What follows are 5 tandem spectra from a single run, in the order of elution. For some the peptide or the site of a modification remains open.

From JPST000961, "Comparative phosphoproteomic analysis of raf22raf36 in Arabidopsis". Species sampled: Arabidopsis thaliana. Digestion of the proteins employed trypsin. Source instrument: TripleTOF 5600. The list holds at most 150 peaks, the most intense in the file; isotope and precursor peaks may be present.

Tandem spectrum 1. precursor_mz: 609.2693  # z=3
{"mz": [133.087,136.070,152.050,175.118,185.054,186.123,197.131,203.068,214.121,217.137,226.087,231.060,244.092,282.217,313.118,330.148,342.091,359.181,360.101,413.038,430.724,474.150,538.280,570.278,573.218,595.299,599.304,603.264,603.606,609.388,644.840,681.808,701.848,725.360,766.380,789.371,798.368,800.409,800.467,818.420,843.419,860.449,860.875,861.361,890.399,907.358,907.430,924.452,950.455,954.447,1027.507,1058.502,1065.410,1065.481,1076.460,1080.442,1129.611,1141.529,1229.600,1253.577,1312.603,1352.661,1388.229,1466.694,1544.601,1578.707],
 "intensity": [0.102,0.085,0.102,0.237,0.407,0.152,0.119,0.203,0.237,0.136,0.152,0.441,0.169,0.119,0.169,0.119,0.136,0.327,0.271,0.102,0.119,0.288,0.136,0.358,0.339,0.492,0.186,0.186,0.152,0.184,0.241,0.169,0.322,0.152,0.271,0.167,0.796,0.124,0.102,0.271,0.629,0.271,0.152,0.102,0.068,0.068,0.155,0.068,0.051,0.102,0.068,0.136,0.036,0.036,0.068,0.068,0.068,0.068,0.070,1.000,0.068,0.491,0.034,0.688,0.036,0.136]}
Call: DDENVNSQPFM[Oxidation]RW[Oxidation]R (moderate, 65%); else something else (very low, 35%)
Peaks accounted for: [(175.118, "y1 +R"), (924.452, "y6"), (570.278, "y8^2 +SQ"), (1253.577, "y9 +N"), (1352.661, "y10 +V"), (1466.694, "y11 +N"), (798.368, "y12^2 +E"), (231.060, "b2 +DD"), (360.101, "b3 +E"), (474.150, "b4 +N"), (573.218, "b5 +V"), (359.181, "y2-H2O"), (860.449, "y6-CH4SO"), (907.430, "y6-NH3"), (1578.707, "y12-NH3"), (789.371, "y12-H2O^2"), (342.091, "b3-H2O"), (203.068, "a2"), (603.264, "parent-H2O^3"), (244.092, "int(EN)")]

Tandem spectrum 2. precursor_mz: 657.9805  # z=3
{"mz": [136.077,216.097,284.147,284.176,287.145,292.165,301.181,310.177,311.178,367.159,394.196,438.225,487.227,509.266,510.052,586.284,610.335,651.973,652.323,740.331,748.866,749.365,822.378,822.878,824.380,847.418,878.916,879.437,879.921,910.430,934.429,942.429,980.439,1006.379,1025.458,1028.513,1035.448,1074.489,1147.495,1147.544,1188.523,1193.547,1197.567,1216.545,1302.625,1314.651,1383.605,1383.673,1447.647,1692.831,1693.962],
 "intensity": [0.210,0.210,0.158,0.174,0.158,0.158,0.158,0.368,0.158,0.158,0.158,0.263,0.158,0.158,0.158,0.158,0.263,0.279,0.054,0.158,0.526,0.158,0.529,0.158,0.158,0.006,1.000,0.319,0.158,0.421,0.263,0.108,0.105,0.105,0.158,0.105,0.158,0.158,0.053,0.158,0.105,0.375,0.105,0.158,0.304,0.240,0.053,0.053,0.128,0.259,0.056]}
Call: NTLM[Oxidation]FRPADGNETAGAYK (high, 90%)
Precursor mass error: +2.0 ppm
Peaks accounted for: [(310.177, "y2 +YK"), (509.266, "y5 +AGA"), (910.430, "y9"), (1025.458, "y10 +D"), (1193.547, "y12 +PA"), (748.866, "y14^2 +FR"), (822.378, "y15^2 +M[Oxidation]"), (878.916, "y16^2 +L"), (586.284, "y16^3"), (216.097, "b2 +NT"), (292.165, "y2-H2O"), (1692.831, "y16-CH4SO"), (1216.545, "b11-NH3"), (301.181, "a3"), (651.973, "parent-H2O^3"), (136.077, "immonium Y"), (311.178, "y2 M+1"), (749.365, "y14^2 M+1"), (822.878, "y15^2 M+1")]

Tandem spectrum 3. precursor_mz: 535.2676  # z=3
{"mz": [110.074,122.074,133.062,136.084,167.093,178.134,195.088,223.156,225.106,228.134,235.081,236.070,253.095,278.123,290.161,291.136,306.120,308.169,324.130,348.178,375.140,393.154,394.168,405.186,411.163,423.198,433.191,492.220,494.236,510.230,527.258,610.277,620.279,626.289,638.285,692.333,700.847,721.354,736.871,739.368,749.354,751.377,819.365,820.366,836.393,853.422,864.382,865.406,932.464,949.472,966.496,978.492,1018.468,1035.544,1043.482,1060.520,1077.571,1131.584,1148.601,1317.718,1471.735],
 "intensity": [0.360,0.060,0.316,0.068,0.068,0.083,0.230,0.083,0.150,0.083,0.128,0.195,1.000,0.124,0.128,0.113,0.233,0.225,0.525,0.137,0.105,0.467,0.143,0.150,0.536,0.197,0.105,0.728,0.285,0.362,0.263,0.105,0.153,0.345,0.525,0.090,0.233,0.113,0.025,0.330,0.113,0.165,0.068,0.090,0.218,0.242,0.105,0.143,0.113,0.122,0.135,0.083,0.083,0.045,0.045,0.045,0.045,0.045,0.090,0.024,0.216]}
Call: DHASVQLNIGHLDAN (very high, 99%)
Precursor mass error: +3.7 ppm
Peaks accounted for: [(133.062, "y1 +N"), (626.289, "y6"), (739.368, "y7 +I"), (853.422, "y8 +N"), (966.496, "y9 +L"), (253.095, "b2 +DH"), (324.130, "b3 +A"), (411.163, "b4 +S"), (510.230, "b5 +V"), (638.285, "b6 +Q"), (751.377, "b7 +L"), (865.406, "b8 +N"), (978.492, "b9 +I"), (700.847, "b13^2"), (1471.735, "b14 +A"), (721.354, "y7-H2O"), (836.393, "y8-NH3"), (949.472, "y9-NH3"), (235.081, "b2-H2O"), (306.120, "b3-H2O"), (393.154, "b4-H2O"), (492.220, "b5-H2O"), (620.279, "b6-H2O"), (692.333, "b13-NH3^2"), (167.093, "int(GH-CO)"), (195.088, "int(GH)"), (228.134, "int(VQ)"), (308.169, "int(IGH)"), (423.198, "int(GHLD)"), (110.074, "immonium H")]

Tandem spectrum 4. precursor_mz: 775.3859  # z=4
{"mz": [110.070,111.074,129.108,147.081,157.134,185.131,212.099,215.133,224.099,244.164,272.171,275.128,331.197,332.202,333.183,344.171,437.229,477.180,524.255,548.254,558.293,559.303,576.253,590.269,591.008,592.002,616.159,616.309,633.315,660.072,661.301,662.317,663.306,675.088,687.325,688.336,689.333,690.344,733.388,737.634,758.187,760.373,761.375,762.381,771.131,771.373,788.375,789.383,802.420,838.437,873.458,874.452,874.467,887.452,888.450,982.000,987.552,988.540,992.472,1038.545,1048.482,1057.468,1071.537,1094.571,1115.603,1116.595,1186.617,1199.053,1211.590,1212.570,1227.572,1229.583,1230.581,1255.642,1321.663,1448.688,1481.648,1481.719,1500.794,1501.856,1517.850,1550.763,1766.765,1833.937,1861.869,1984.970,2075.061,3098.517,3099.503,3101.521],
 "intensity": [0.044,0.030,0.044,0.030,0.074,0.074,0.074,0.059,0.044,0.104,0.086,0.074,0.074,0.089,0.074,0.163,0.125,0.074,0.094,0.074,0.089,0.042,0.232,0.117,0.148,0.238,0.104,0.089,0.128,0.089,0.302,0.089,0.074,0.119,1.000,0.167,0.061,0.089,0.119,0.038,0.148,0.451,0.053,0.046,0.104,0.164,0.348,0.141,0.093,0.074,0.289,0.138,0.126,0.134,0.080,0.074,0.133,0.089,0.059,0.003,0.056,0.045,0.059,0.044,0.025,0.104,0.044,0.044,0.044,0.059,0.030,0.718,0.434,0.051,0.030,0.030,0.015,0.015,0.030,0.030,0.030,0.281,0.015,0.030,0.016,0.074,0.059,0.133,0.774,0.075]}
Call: ALSDHHVILEGTLLKPNM[Oxidation]VT[Phospho]PGSDSGSKV (low, 50%); else ALSDHHVILEGTLLKPNM[Oxidation]VTPGSDSGS[Phospho]KV (very low, 10%); else ALSDHHVILEGTLLKPNM[Oxidation]VTPGSDS[Phospho]GSKV (very low, 10%); else ALSDHHVILEGTLLKPNM[Oxidation]VTPGS[Phospho]DSGSKV (very low, 5%); else something else (very low, 25%)
The peaks do not settle the modification site.
Peaks accounted for (top candidate): [(992.472, "y19^2"), (185.131, "b2 +AL"), (524.255, "b5 +SDH"), (661.301, "b6 +H"), (760.373, "b7 +V"), (873.458, "b8 +I"), (437.229, "b8^2"), (1115.603, "b10 +LE"), (558.293, "b10^2"), (687.325, "y14-H3PO4^2"), (1048.482, "y20-NH3^2"), (1448.688, "y27-H2O^2"), (1255.642, "b12-H2O"), (157.134, "a2"), (244.164, "a3"), (771.131, "parent-NH3^4"), (3098.517, "parent"), (477.180, "int(SDHH)"), (110.070, "immonium H"), (761.375, "b7 M+1"), (762.381, "b7 M+2"), (874.467, "b8 M+1")]

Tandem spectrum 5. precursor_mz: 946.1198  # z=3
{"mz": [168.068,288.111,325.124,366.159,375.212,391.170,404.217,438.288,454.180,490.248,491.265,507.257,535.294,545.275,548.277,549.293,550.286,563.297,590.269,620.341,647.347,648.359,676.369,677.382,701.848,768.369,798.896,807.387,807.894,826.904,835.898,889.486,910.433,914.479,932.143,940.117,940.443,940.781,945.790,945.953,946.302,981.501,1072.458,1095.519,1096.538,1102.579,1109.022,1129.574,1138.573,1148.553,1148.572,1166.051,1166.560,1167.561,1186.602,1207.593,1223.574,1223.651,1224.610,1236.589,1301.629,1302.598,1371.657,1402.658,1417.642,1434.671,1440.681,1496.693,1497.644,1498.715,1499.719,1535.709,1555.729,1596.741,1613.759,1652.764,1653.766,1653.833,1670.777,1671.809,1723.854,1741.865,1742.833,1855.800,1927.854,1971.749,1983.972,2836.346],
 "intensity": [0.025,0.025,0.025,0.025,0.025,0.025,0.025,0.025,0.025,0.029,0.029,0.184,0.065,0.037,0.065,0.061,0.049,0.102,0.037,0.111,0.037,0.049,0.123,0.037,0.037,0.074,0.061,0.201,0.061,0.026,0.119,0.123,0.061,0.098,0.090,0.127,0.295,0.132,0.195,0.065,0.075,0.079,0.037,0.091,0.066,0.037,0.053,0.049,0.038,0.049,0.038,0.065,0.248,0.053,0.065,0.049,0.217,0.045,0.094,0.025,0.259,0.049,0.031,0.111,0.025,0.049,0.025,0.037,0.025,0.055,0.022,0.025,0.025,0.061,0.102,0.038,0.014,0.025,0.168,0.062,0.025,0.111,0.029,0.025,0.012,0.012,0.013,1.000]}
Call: HTGPGILSM[Oxidation]ANAGPNTN[Deamidated]GSQFFIC[Carbamidomethyl]TVK (very high, 99%)
Precursor mass error: +2.0 ppm
Peaks accounted for: [(507.257, "y4"), (620.341, "y5 +I"), (914.479, "y7 +FF"), (1129.574, "y9 +SQ"), (1186.602, "y10 +G"), (1301.629, "y11 +N[Deamidated]"), (1402.658, "y12 +T"), (701.848, "y12^2"), (1613.759, "y14 +PN"), (807.387, "y14^2"), (1670.777, "y15 +G"), (835.898, "y15^2"), (563.297, "b6"), (676.369, "b7 +L"), (910.433, "b9 +SM[Oxidation]"), (981.501, "b10 +A"), (1095.519, "b11 +N"), (548.277, "b11^2"), (1166.560, "b12 +A"), (1223.574, "b13 +G"), (1434.671, "b15 +PN"), (1535.709, "b16 +T"), (768.369, "b16^2"), (1109.022, "b22^2"), (1498.715, "y13-H2O"), (1596.741, "y14-NH3"), (1652.764, "y15-H2O"), (826.904, "y15-H2O^2"), (1072.458, "y20-NH3^2"), (545.275, "b6-H2O"), (1148.553, "b12-H2O"), (1417.642, "b15-NH3"), (535.294, "a6"), (1138.573, "a12"), (940.117, "parent-H2O^3"), (940.443, "parent-NH3^3"), (2836.346, "parent"), (807.894, "y14^2 M+1"), (940.781, "parent-NH3^3 M+1"), (1167.561, "b12 M+1"), (1499.719, "y13-H2O M+1"), (1653.766, "y15-H2O M+1")]